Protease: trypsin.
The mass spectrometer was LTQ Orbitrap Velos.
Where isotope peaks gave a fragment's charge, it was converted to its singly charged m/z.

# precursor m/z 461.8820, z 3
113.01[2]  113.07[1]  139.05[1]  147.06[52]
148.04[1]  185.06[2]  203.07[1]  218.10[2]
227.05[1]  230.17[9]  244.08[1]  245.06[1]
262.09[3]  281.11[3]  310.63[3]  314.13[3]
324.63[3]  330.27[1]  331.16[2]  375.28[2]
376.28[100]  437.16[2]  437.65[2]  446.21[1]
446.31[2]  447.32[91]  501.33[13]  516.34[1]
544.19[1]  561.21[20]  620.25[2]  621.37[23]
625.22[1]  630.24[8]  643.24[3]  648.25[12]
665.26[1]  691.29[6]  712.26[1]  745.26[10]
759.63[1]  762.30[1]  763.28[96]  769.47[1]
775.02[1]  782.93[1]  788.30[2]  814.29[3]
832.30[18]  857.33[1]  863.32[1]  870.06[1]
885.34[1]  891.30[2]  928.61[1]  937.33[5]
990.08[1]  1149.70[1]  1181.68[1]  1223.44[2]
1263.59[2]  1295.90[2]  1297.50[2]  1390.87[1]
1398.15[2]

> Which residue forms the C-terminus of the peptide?
Lysine [K].

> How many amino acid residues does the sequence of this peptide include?
It contains 9 residues.

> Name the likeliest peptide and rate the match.
C[Propionamide]RDDSDC[Propionamide]AK[TMT6plex]
Probability: 90%
Alternatives: n/a

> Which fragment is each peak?
147.06 -> a1 | 185.06 -> DS-H2O internal | 203.07 -> DS internal | 230.17 -> tag ion | 281.11 -> b4^2+ | 314.13 -> b2-NH3 | 324.63 -> b5^2+ | 331.16 -> b2 | 376.28 -> y1 | 447.32 -> y2 | 544.19 -> b4-NH3 | 561.21 -> b4 | 620.25 -> a5 | 621.37 -> y3 | 630.24 -> b5-H2O | 648.25 -> b5 | 745.26 -> b6-H2O | 763.28 -> b6 | 937.33 -> b7

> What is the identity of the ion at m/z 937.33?
For m/z 937.33, the assignment is b7: the first 7 residues (CRDDSDC), charge 1+.

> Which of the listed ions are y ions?
y1, y2 and y3.

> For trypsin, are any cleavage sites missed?
The number of missed sites is 1: after R2.